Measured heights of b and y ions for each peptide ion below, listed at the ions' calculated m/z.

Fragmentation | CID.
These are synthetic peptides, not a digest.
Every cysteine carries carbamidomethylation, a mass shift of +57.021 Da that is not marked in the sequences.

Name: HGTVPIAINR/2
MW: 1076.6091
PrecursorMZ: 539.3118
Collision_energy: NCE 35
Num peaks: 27
175.119 1 y1
195.088 28 b2
246.632 1 b5++
289.162 2 y2
293.687 1 y5++
296.135 10 b3
303.174 1 b6++
338.692 1 b7++
342.214 3 y6++
391.748 1 y7++
395.204 25 b4
395.235 25 b8++
402.246 2 y3
442.272 1 y8++
452.256 1 b9++
470.782 1 y9++
473.283 5 y4
492.257 1 b5
586.367 2 y5
605.341 2 b6
676.378 2 b7
683.420 100 y6
782.488 23 y7
789.462 3 b8
883.536 31 y8
903.505 2 b9
940.557 32 y9

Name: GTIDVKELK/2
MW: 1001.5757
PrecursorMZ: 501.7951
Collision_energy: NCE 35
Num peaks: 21
147.113 3 y1
159.076 3 b2
259.171 1 y4++
260.197 73 y2
272.160 2 b3
308.705 2 y5++
366.219 6 y6++
372.200 3 b7++
387.187 10 b4
389.239 11 y3
422.761 69 y7++
428.742 1 b8++
473.284 6 y8++
486.256 13 b5
517.334 15 y4
614.351 5 b6
616.403 29 y5
731.430 55 y6
743.393 100 b7
844.514 18 y7
856.477 17 b8

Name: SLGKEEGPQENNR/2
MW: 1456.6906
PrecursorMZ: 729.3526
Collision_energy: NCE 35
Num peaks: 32
258.145 1 b3
289.162 2 y2
351.177 1 b7++
379.183 1 y6++
386.240 7 b4
403.205 13 y3
407.694 1 y7++
472.215 1 y8++
515.282 23 b5
528.254 1 b10++
532.247 13 y4
536.736 1 y9++
585.275 1 b11++
600.784 21 y10++
629.295 82 y11++
642.297 1 b12++
644.325 34 b6
660.306 2 y5
685.837 6 y12++
701.346 12 b7
757.359 36 y6
798.399 3 b8
814.380 100 y7
926.458 10 b9
943.423 61 y8
1055.500 14 b10
1072.465 63 y9
1169.543 1 b11
1200.560 1 y10
1257.582 7 y11
1283.586 3 b12
1370.666 1 y12

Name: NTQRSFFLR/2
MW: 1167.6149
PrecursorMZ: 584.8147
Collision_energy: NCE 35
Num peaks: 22
175.119 35 y1
216.098 7 b2
288.203 18 y2
291.674 1 y4++
335.190 2 y5++
344.156 4 b3
367.683 3 b6++
413.240 76 y6++
435.271 26 y3
441.217 5 b7++
477.269 21 y7++
497.759 7 b8++
500.258 29 b4
527.793 14 y8++
587.290 1 b5
669.372 86 y5
734.358 23 b6
825.473 2 y6
881.426 58 b7
953.532 2 y7
994.510 100 b8
1054.579 1 y8

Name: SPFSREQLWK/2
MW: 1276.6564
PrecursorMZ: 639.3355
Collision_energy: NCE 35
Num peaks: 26
185.092 1 b2
288.150 7 b5++
332.160 3 b3
333.192 30 y2
352.192 1 y5++
352.672 1 b6++
416.701 4 b7++
419.193 1 b4
430.243 1 y6++
446.276 10 y3
473.243 11 b8++
473.759 11 y7++
547.293 13 y8++
566.283 13 b9++
574.335 13 y4
575.294 15 b5
595.819 16 y9++
703.377 11 y5
704.336 21 b6
832.395 26 b7
859.478 5 y6
945.479 100 b8
946.510 55 y7
1093.579 8 y8
1131.558 66 b9
1190.632 1 y9

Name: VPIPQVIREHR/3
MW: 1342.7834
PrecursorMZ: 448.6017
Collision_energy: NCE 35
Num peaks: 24
156.593 1 y2++
175.119 3 y1
197.128 10 b2
221.114 1 y3++
299.164 1 y4++
310.213 9 b3
312.178 6 y2
355.706 2 y5++
405.241 3 y6++
407.265 1 b4
452.292 1 b8++
469.270 4 y7++
516.814 6 b9++
517.796 100 y8++
535.324 5 b5
574.338 73 y9++
585.343 9 b10++
597.322 1 y4
622.865 91 y10++
634.392 2 b6
710.406 1 y5
747.476 1 b7
809.474 1 y6
1032.620 1 b9

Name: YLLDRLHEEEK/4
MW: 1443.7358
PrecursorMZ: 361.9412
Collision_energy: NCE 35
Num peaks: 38
147.113 3 y1
203.103 1 y3++
224.438 1 y5+++
262.133 1 y6+++
267.624 1 y4++
276.155 2 y2
277.155 6 b2
304.508 3 b7+++
314.166 3 y7+++
331.187 1 b5++
336.153 1 y5++
347.522 1 b8+++
352.509 2 y8+++
387.729 1 b6++
390.203 100 y9+++
390.239 100 b3
390.536 100 b9+++
392.695 1 y6++
405.198 1 y3
427.898 78 y10+++
433.551 2 b10+++
456.259 3 b7++
470.746 1 y7++
505.266 1 b4
520.780 3 b8++
528.259 5 y8++
534.241 2 y4
584.801 4 y9++
585.301 4 b9++
641.344 1 y10++
649.822 1 b10++
661.367 1 b5
671.299 1 y5
774.451 1 b6
784.384 1 y6
911.510 1 b7
940.485 1 y7
1040.552 1 b8

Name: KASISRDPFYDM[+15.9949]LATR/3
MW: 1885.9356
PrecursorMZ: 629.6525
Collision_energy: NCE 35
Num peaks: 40
175.119 1 y1
200.139 2 b2
244.147 2 b5++
276.167 2 y2
287.171 2 b3
304.165 3 y5++
322.198 1 b6++
347.204 4 y3
379.711 16 b7++
400.255 3 b4
428.238 3 b8++
443.210 4 y7++
460.288 6 y4
487.287 5 b5
501.772 8 b9++
565.271 26 y9++
583.304 8 b10++
607.323 27 y5
622.784 2 y10++
640.817 10 b11++
643.389 4 b6
700.835 3 y11++
714.335 5 b12++
722.350 9 y6
744.351 17 y12++
758.416 15 b7
770.877 5 b13++
800.893 9 y13++
806.395 4 b14++
844.409 71 y14++
855.468 1 b8
856.919 4 b15++
879.928 100 y15++
885.413 11 y7
1002.537 3 b9
1032.482 1 y8
1129.535 13 y9
1165.600 1 b10
1244.562 1 y10
1280.627 1 b11

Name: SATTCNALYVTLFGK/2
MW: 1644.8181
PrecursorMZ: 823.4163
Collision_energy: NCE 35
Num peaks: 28
260.124 4 b3
351.203 28 y3
361.172 4 b4
414.237 1 y7++
464.287 23 y4
506.297 2 y9++
521.202 7 b5
563.319 5 y10++
565.334 87 y5
635.245 11 b6
643.334 18 y11++
664.403 53 y6
693.858 24 y12++
706.282 18 b7
744.382 100 y13++
827.466 25 y7
940.550 47 y8
982.430 14 b9
1011.587 28 y9
1081.498 33 b10
1125.630 35 y10
1182.546 8 b11
1285.661 39 y11
1295.630 10 b12
1386.709 17 y12
1442.698 15 b13
1487.756 1 y13
1499.720 5 b14

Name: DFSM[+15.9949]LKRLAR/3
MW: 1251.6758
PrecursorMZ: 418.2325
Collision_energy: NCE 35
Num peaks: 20
123.582 1 y2++
175.119 3 y1
246.156 1 y2
258.174 3 y4++
263.103 5 b2
322.222 2 y5++
350.135 1 b3
447.729 1 b7++
452.281 5 y7++
495.797 100 y8++
504.271 1 b8++
515.341 1 y4
569.332 2 y9++
610.254 1 b5
643.436 1 y5
738.349 1 b6
756.520 1 y6
894.450 1 b7
1007.534 1 b8
1078.571 1 b9

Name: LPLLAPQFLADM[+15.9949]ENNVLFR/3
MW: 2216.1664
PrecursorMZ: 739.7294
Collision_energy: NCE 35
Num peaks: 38
211.144 2 b2
218.139 1 y3++
267.674 1 y4++
322.187 60 y2
324.228 10 b3
435.271 100 y3
437.312 13 b4
446.238 2 y7++
508.349 47 b5
519.755 6 y8++
534.340 28 y4
605.402 5 b6
612.788 26 y10++
648.383 21 y5
669.330 19 y11++
733.461 1 b7
742.864 1 y12++
762.426 36 y6
806.893 2 y13++
855.419 46 y14++
880.529 44 b8
947.480 2 y16++
993.613 43 b9
1004.022 3 y17++
1038.504 10 y8
1052.548 2 y18++
1064.650 35 b10
1153.531 21 y9
1179.677 14 b11
1224.568 17 y10
1326.713 4 b12
1337.652 1 y11
1455.755 2 b13
1484.720 1 y12
1569.798 1 b14
1683.841 1 b15
1782.909 1 b16
1895.994 1 b17